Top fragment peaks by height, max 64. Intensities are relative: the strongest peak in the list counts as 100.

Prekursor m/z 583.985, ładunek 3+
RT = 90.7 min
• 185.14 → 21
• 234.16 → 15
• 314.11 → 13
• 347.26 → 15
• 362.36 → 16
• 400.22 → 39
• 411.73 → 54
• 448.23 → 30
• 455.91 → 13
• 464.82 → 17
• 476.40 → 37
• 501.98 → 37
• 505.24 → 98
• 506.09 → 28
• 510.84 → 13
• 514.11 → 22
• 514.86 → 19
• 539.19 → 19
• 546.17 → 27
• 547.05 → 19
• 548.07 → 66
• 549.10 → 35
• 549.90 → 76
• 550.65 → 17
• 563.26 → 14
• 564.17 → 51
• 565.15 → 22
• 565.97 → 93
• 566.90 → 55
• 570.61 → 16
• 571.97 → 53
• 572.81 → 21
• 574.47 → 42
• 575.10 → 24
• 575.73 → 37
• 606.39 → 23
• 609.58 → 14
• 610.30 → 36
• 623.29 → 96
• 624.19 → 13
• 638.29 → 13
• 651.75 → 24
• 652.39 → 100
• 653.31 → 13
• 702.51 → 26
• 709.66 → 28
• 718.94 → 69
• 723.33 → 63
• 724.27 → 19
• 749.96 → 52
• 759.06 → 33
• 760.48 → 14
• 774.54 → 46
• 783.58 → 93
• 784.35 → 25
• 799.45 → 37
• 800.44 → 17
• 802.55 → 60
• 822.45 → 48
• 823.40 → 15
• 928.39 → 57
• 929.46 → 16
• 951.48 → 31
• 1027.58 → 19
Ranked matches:
1) AIEPQALVEFFGTLSK: 0.99
Modifications: none; Chemical formula: C82H128N18O24; Monoisotopic mass: 1748.9349 Da; Share of listed intensity explained: 63%; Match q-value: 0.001
Peak annotations: [(185.14, "b2"), (234.16, "y2"), (314.11, "b3"), (347.26, "y3"), (362.36, "b7++"), (400.22, "y7++"), (411.73, "b8++"), (448.23, "y4"), (455.91, "y8-H2O++"), (464.82, "y8++"), (476.40, "b9++"), (505.24, "y5"), (506.09, "y5 isotope"), (539.19, "b5"), (549.90, "b10++"), (606.39, "y11++"), (610.30, "b6"), (623.29, "b11++"), (651.75, "b12++"), (652.39, "y6"), (653.31, "y6 isotope"), (702.51, "b13++"), (718.94, "y13++"), (723.33, "b7"), (724.27, "b7 isotope"), (749.96, "b14-H2O++"), (759.06, "b14++"), (783.58, "y14++"), (799.45, "y7"), (800.44, "y7 isotope"), (802.55, "b15++"), (822.45, "b8"), (823.40, "b8 isotope"), (928.39, "y8"), (929.46, "y8 isotope"), (951.48, "b9"), (1027.58, "y9")]

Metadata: Peptides were generated by digestion with trypsin. Fragmentation was carried out by CID. The fragment scans are low resolution (about ±0.5 m/z).